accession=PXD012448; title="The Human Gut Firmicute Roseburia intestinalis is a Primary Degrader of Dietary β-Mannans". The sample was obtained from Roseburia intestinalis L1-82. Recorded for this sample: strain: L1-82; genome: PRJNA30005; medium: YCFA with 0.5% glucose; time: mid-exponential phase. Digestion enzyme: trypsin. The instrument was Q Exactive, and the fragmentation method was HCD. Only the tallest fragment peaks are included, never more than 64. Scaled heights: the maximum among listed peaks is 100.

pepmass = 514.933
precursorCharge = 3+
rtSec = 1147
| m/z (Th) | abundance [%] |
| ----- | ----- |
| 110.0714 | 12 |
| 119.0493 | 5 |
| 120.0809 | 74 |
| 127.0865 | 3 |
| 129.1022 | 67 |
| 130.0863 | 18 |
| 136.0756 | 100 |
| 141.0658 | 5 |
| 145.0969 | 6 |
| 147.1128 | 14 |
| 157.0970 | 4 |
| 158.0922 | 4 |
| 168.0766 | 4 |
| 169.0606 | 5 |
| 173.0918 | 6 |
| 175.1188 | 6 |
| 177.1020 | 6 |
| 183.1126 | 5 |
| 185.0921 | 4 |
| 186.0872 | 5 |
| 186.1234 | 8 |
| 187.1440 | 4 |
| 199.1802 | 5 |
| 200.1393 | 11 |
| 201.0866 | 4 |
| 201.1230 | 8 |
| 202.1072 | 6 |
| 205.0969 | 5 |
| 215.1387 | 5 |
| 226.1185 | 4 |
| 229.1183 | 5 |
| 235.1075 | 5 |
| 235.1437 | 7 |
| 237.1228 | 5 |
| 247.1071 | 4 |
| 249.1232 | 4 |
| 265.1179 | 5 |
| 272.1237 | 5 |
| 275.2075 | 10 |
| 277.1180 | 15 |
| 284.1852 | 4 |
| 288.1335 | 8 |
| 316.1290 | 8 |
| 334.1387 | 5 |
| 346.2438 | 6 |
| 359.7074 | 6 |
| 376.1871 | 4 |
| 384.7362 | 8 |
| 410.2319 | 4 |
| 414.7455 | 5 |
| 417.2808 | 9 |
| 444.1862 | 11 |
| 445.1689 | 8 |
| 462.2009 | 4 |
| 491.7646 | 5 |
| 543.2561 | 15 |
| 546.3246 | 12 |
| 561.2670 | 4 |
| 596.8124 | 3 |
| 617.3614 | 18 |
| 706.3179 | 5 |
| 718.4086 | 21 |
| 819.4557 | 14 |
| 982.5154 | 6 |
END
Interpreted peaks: 147.1128 -> y(1), 275.2075 -> y(2), 346.2438 -> y(3), 417.2808 -> y(4), 546.3246 -> y(5), 617.3614 -> y(6), 718.4086 -> y(7), 359.7074 -> y(7)^2, 819.4557 -> y(8), 410.2319 -> y(8)^2, 982.5154 -> y(9), 491.7646 -> y(9)^2, 186.0872 -> b(2), 462.2009 -> b(4), 561.2670 -> b(5), 129.1022 -> y(1)-18, 130.0863 -> y(1)-17, 596.8124 -> y(11)-18^2, 168.0766 -> b(2)-18, 169.0606 -> b(2)-17, 316.1290 -> b(3)-17, 444.1862 -> b(4)-18, 445.1689 -> b(4)-17, 543.2561 -> b(5)-18, 706.3179 -> b(6)-18, 158.0922 -> a(2), 145.0969 -> int TA-28, 173.0918 -> int TA, 177.1020 -> int GF-28, 200.1393 -> int AK, 201.0866 -> int AE, 201.1230 -> int EV-28, 205.0969 -> int GF, 229.1183 -> int EV, 237.1228 -> int YT-28, 247.1071 -> int YT-18, 249.1232 -> int FE-28, 265.1179 -> int YT, 272.1237 -> int AEA, 277.1180 -> int FE, 334.1387 -> int GFE, 376.1871 -> int FEV, 120.0809 -> immonium F, 136.0756 -> immonium Y
Candidate: QGFEVYTTAEAAKK
Reliability: high, 99%
PTMs: none
Calculated mass: 1541.7726 Da
Matched intensity: 83%
Backbone bonds with an ion: 11 of 13
Source protein: Ketol-acid reductoisomerase (NADP(+)) (ilvC, C7GFH3)
Residues: 61-74
Taxon: Roseburia intestinalis
Neutral mass: 1541.777 Da
Order not shown by the fragments: Q1-G2, F3-E4